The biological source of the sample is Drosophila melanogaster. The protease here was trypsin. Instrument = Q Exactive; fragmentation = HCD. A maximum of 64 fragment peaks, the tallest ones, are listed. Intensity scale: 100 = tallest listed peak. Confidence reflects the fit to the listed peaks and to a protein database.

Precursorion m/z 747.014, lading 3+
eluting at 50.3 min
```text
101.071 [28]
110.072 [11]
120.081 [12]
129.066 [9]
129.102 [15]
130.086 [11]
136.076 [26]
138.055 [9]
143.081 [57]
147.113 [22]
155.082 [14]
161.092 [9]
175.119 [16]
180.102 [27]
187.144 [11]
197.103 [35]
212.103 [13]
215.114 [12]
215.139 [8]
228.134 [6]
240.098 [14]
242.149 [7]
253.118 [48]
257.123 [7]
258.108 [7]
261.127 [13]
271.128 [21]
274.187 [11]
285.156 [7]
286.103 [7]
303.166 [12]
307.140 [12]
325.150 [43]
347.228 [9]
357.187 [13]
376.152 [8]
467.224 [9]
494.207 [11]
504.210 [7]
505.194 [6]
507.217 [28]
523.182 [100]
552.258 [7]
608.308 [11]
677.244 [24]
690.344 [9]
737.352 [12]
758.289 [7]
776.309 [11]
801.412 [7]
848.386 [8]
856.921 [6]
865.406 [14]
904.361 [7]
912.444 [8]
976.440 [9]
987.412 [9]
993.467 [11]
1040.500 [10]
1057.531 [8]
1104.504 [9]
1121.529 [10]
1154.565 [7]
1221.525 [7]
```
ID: LM(+15.99)DEGDVQTLQQQENM(+15.99)SIK
Chance of being right: 0.99
PTMs: oxidation on M2 and oxidation on M16 | Chemical formula: C90H151N25O37S2 | Monoisotopic mass: 2238.0144 Da | Intensity explained: 28% | Bond coverage: 13 of 18 | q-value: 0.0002 | Neutral mass: 2238.020 Da
Fragment assignments: 101.071 (imm(Q)), 677.244 (b6), 147.113 (y1), 129.102 (y1-H2O), 865.406 (y7), 261.127 (b2), 737.352 (y6), 776.309 (b7), 130.086 (y1-NH3), 608.308 (y5), 993.467 (y8), 1121.529 (y9), 976.440 (y8-NH3), 1104.504 (y9-NH3), 347.228 (y3), 987.412 (b9-H2O), 376.152 (b3), 1057.531 (y9-CH4SO), 848.386 (y7-NH3), 801.412 (y7-CH4SO), 904.361 (b8), 552.258 (y9-H2O++), 505.194 (b4)